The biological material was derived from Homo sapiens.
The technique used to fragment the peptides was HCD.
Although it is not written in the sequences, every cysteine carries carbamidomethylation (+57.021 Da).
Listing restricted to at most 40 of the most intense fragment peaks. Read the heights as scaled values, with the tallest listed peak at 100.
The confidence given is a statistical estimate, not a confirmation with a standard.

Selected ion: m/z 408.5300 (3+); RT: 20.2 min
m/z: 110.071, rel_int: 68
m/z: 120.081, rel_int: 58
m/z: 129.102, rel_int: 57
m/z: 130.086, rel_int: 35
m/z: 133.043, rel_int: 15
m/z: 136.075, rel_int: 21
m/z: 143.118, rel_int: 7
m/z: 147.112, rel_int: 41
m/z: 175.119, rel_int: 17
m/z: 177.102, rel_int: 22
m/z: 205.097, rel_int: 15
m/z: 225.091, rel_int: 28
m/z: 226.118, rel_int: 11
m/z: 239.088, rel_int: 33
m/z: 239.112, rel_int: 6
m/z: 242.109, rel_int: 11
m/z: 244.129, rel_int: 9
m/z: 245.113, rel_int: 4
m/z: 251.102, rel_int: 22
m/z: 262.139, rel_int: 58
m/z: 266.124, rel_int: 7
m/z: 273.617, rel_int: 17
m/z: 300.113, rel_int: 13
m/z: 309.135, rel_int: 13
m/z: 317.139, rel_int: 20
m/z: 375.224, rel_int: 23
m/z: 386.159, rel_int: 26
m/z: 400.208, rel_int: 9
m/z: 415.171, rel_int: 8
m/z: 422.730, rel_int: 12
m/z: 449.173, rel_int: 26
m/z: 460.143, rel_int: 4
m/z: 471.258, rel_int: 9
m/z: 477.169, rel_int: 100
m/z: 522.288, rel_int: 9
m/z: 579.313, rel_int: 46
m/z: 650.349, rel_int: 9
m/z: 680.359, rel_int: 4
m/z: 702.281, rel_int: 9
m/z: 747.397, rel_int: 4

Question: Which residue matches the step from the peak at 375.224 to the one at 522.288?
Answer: With a residue mass of 147.068, phenylalanine (F) matches the gap of 147.064.

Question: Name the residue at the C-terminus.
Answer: K, lysine.

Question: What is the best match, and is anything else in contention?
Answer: CRCPAGFIDK
Confidence: fairly confident, 90%
Close rivals: none

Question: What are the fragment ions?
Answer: 147.112 (y(1) +K) | 262.139 (y(2) +D) | 375.224 (y(3) +I) | 522.288 (y(4) +F) | 579.313 (y(5) +G) | 650.349 (y(6) +A) | 747.397 (y(7) +P) | 317.139 (b(2) +CR) | 477.169 (b(3) +C) | 239.088 (b(3)++) | 702.281 (b(6) +PAG) | 129.102 (y(1)-H2O) | 130.086 (y(1)-NH3) | 244.129 (y(2)-H2O) | 245.113 (y(2)-NH3) | 300.113 (b(2)-NH3) | 460.143 (b(3)-NH3) | 133.043 (a(1)) | 449.173 (a(3)) | 177.102 (int(GF-CO)) | 205.097 (int(GF)) | 226.118 (int(PAG)) | 120.081 (imm(F))

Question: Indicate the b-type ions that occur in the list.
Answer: b2, b3 and b6.

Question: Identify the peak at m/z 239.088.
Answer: You are looking at b(3)++ at m/z 239.088, which corresponds to the first 3 residues (CRC), charge 2+.

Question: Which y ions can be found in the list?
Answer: y1, y2, y3, y4, y5, y6 and y7.

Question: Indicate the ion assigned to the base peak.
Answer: Ion b(3) is the peak at m/z 477.169: the first 3 residues (CRC), charge 1+.